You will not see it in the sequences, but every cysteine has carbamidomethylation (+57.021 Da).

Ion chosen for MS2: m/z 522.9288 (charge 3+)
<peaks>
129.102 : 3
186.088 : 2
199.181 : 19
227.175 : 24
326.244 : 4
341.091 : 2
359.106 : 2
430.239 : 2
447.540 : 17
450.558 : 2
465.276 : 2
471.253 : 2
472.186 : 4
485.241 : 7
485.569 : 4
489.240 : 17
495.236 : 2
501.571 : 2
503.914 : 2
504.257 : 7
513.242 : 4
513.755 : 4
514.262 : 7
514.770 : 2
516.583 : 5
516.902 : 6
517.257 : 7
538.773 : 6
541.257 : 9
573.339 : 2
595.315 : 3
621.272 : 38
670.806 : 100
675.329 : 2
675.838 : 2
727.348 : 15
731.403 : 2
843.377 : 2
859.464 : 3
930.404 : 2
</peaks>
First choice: ILVCGTCGTRSSQK
Confidence: 90%
Not ruled out: -
Modified residues: only the fixed ones; Formula: C62H111N21O22S2; Precursor mass error: -0.5 ppm; Explained intensity: 69%; Precursor neutral mass: 1565.765 Da
Ion assignments:
129.102 y1-H2O
199.181 a2
227.175 b2
326.244 b3
447.540 y12³⁺
517.257 parent-NH3³⁺
541.257 y10²⁺
621.272 y11²⁺
670.806 y12²⁺
727.348 y13²⁺

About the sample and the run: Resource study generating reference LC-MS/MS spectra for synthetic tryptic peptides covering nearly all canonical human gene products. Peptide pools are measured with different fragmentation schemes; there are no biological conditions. Recorded for this sample: run type: standard. Note that fragmentation was by HCD. The sample consists of synthetic peptides.